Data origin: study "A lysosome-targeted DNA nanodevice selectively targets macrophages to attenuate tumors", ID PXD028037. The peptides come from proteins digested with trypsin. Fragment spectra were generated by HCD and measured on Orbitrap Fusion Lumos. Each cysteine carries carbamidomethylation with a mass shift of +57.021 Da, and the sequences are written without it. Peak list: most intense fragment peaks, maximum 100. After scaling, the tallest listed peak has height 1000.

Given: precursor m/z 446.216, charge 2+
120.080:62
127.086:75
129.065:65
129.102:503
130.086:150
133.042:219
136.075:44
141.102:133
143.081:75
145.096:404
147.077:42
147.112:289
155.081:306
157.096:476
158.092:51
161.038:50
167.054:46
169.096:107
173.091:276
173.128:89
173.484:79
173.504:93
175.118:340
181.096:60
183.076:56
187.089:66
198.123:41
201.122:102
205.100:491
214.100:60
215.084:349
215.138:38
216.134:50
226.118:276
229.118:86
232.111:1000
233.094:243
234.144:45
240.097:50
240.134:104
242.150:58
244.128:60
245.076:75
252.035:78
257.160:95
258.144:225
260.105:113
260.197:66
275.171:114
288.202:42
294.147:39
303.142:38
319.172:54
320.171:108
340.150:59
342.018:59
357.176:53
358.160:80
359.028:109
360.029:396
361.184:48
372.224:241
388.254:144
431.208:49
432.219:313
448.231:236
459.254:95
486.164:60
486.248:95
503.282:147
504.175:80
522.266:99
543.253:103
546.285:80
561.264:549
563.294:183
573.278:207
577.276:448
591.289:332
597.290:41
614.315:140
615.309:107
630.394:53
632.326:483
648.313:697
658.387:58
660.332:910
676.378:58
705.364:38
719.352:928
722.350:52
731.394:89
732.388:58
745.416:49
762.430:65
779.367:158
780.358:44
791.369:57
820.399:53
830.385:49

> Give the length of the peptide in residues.
A total of 7 residues.

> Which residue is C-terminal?
The residue is lysine (K).

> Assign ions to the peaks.
147.112 = y1 +K, 275.171 = y2 +Q, 388.254 = y3 +L, 503.282 = y4 +D, 632.326 = y5 +E, 731.394 = y6 +V, 260.105 = b2 +CV, 504.175 = b4 +ED, 129.102 = y1-H2O, 130.086 = y1-NH3, 257.160 = y2-H2O, 258.144 = y2-NH3, 614.315 = y5-H2O, 486.164 = b4-H2O, 133.042 = a1, 232.111 = a2, 340.150 = internal EDL-H2O, 357.176 = internal DLQ, 358.160 = internal EDL

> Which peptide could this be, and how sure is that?
CVEDLQK
How sure: almost certain
Another precursor seems to contribute: ATAAECLR/2 at m/z 446.22, with 173.091 = b2, 175.118 = y1, 244.128 = b3, 288.202 = y2, 448.231 = y3, 577.276 = y4, 648.313 = y5, 719.352 = y6, 820.399 = y7